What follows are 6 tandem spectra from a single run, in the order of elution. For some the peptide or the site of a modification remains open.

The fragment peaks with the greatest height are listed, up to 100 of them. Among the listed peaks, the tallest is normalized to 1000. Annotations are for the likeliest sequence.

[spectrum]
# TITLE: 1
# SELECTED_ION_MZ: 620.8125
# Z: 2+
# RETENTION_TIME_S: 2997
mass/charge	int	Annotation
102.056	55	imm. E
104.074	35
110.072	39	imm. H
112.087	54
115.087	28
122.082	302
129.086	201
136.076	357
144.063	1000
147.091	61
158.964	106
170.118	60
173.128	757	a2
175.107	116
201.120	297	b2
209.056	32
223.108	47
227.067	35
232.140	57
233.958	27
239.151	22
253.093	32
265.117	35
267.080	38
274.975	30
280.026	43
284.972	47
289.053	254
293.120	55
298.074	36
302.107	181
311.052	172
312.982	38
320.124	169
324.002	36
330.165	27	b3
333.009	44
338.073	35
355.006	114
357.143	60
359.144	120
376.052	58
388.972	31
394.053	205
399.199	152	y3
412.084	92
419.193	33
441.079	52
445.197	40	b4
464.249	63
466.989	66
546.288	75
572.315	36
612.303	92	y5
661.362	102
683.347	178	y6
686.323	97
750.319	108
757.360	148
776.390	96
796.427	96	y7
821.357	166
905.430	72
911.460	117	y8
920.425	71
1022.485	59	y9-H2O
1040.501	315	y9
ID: TVEDIANVHDK
Confidence in the match: 99%
Calculated monoisotopic mass: 1239.6095 Da

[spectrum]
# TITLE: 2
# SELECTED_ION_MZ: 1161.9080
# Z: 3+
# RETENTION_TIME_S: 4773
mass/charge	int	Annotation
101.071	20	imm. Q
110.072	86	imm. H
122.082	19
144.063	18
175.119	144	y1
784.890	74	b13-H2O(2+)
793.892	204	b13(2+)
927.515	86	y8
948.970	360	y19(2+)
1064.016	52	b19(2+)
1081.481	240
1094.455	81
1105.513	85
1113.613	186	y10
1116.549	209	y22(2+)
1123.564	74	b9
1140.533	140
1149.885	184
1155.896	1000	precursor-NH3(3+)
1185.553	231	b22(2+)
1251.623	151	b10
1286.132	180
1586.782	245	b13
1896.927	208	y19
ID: LAQQQRWPN[Deamidated]QPTHPNNSGAAGDSVGWANPVKR isolated at M+1
Confidence in the match: 20%
Competing matches: LAQQ[Deamidated]QRWPNQPTHPNNSGAAGDSVGWANPVKR isolated at M+1 (15%); LAQQQ[Deamidated]RWPNQPTHPNNSGAAGDSVGWANPVKR isolated at M+1 (15%); LAQ[Deamidated]QQRWPNQPTHPNNSGAAGDSVGWANPVKR isolated at M+1 (10%)

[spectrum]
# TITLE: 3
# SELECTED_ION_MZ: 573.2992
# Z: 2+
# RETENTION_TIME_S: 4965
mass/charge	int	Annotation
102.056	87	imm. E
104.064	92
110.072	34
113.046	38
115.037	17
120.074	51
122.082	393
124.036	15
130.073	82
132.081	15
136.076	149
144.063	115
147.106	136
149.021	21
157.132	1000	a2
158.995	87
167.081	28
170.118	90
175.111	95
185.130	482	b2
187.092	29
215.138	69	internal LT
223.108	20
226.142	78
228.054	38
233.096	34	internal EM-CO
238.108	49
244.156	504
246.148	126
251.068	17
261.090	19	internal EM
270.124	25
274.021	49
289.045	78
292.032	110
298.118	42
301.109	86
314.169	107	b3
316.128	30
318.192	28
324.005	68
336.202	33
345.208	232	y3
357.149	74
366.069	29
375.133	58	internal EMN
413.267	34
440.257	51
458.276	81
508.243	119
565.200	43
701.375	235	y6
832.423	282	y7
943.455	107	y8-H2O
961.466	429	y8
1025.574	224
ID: ALEMNELTPK
Confidence in the match: 40%

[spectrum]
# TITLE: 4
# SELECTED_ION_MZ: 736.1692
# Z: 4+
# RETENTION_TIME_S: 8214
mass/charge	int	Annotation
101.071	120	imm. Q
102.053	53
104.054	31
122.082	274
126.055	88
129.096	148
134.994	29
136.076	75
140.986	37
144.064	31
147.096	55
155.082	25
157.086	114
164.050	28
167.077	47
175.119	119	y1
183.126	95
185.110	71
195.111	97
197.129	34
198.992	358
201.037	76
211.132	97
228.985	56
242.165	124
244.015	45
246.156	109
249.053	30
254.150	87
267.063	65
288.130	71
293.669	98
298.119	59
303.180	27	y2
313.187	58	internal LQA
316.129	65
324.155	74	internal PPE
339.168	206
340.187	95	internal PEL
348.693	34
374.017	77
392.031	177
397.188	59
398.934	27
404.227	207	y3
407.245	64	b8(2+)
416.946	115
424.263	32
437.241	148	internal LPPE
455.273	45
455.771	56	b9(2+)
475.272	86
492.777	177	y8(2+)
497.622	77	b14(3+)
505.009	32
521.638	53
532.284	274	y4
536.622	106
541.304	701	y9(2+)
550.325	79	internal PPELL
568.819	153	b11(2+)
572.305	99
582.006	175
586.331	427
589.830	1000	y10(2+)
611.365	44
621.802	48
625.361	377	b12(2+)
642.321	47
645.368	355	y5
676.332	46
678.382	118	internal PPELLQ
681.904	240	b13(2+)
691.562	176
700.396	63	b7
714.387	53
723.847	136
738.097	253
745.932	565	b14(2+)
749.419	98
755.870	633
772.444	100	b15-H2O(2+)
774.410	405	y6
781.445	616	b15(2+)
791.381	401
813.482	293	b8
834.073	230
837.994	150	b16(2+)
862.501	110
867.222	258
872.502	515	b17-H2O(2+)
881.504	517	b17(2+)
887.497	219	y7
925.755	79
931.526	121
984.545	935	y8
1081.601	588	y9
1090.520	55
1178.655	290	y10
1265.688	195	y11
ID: LKKGEGSLPPELLQAISPPPLELQTQR isolated at M+2
Confidence in the match: 99%
Calculated monoisotopic mass: 2938.6492 Da

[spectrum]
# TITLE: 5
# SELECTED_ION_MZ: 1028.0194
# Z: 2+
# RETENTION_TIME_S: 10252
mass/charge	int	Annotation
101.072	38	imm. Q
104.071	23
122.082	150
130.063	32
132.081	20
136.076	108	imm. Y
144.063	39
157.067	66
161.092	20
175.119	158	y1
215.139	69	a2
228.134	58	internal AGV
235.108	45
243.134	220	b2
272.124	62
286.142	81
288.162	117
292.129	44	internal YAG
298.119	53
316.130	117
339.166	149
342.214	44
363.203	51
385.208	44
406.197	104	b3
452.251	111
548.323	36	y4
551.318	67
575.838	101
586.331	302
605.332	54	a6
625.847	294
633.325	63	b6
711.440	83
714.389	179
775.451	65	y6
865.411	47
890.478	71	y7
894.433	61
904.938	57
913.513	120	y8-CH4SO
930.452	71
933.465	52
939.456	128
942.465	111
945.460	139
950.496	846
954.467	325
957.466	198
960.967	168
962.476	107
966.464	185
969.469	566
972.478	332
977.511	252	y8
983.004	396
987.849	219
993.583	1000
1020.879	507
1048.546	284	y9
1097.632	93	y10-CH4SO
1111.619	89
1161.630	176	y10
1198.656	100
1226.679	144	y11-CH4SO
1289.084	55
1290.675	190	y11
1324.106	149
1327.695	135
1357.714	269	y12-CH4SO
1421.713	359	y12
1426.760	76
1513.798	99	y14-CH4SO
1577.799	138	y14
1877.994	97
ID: LEYAGVMELASDVQLM[Oxidation]LR isolated at M+1
Confidence in the match: 99%
Calculated monoisotopic mass: 2053.0224 Da

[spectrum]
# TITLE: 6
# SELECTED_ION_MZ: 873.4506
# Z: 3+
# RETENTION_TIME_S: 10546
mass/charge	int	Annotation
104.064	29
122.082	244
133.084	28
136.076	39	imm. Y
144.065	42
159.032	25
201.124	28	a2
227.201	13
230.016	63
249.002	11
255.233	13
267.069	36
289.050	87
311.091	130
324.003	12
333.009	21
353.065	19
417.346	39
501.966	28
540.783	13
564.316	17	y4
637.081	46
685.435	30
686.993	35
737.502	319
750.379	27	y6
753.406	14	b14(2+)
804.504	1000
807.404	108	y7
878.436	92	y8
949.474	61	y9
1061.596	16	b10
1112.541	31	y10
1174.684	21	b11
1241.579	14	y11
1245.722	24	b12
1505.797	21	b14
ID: EVVLTPTHLAIAMEYAAGGELFER isolated at M+1
Confidence in the match: 45%
Competing matches: EVVLTPTHIAIAMEYAAGGELFER isolated at M+1 (45%)
Mass alone cannot separate the I and L versions.

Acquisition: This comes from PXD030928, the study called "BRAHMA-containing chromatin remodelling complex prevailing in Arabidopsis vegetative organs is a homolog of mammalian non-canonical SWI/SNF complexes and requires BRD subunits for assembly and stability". Sampled organism(s): Arabidopsis thaliana. Sample conditions: strain: Col-0; extract: GFP-Trap immunoprecipitate, on-bead tryptic digest. The peptides come from proteins digested with trypsin. Instrument for these spectra: Orbitrap Exploris 480.